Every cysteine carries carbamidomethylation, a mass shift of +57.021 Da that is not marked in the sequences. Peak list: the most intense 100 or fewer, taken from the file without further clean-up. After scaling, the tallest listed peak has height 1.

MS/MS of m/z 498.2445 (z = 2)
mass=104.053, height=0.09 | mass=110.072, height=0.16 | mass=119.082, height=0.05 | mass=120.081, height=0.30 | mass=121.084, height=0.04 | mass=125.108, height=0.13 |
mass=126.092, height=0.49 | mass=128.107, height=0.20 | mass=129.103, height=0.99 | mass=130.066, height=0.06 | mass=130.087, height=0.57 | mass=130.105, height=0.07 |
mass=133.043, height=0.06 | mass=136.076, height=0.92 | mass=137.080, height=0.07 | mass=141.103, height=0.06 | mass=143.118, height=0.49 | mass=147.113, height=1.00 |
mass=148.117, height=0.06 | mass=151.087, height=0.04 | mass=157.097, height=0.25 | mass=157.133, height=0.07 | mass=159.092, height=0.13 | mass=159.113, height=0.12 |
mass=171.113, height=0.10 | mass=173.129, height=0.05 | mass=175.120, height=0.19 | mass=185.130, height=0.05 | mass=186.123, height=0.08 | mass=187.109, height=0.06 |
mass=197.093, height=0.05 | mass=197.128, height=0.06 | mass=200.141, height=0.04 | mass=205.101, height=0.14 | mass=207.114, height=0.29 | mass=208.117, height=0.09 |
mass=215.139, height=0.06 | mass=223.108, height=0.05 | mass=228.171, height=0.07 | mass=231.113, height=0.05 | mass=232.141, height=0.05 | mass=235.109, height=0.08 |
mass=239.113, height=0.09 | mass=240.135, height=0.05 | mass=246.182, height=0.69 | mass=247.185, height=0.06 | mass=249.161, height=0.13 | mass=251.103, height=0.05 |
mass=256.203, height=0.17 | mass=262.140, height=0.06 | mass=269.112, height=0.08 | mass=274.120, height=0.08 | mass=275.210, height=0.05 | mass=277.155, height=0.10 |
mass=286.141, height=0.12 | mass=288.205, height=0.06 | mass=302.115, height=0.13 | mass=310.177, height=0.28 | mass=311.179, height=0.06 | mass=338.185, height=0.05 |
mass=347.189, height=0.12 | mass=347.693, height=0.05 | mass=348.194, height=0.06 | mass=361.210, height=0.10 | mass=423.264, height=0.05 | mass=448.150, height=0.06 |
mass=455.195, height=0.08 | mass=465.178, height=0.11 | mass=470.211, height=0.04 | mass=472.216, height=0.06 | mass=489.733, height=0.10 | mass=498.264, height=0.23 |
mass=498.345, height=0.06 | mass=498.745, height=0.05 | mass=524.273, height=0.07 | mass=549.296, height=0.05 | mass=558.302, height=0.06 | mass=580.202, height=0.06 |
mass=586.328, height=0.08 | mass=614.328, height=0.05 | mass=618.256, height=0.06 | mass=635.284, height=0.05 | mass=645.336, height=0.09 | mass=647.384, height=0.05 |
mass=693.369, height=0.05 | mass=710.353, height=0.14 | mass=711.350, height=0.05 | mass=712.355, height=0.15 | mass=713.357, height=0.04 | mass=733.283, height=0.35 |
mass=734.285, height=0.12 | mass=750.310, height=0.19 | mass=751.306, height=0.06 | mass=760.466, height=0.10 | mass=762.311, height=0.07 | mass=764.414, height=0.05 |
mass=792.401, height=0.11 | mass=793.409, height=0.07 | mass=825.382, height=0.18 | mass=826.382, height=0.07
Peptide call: [Acetyl]-KDWYDVK
Estimated confidence: 0.90
Formula: C47H66N10O14
Theoretical neutral mass: 994.4760 Da
Precursor mass error: -1.6 ppm
Intensity explained: 54%
Species: Bombyx mori
Fragment annotation:
y1-H2O	129.103
y1-NH3	130.087
y1-H2O 13C	130.105
imm(Y)	136.076
imm(Y) 13C	137.080
a1	143.118
y1	147.113
y1 13C	148.117
imm(W)	159.092
b1	171.113
y2-H2O	228.171
y2	246.182
y2 13C	247.185
b2-NH3	269.112
int. DW-CO	274.120
b2	286.141
int. DW	302.115
y3	361.210
b3-NH3	455.195
int. DWY	465.178
b3	472.216
p-NH3(2+)	489.733
y4	524.273
int. DWYD	580.202
b4-NH3	618.256
b4	635.284
y5	710.353
y5 13C	711.350
b5-NH3	733.283
b5-NH3 13C	734.285
b5	750.310
y6	825.382
y6 13C	826.382

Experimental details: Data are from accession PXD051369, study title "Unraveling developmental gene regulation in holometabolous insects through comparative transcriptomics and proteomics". Derived from Bombyx mori. Sample conditions: material: whole animal; time: pupa, day 3 post-pupation; stage: pupa. Digestion protease: trypsin. Spectra from Orbitrap Exploris 480, fragmentation method HCD.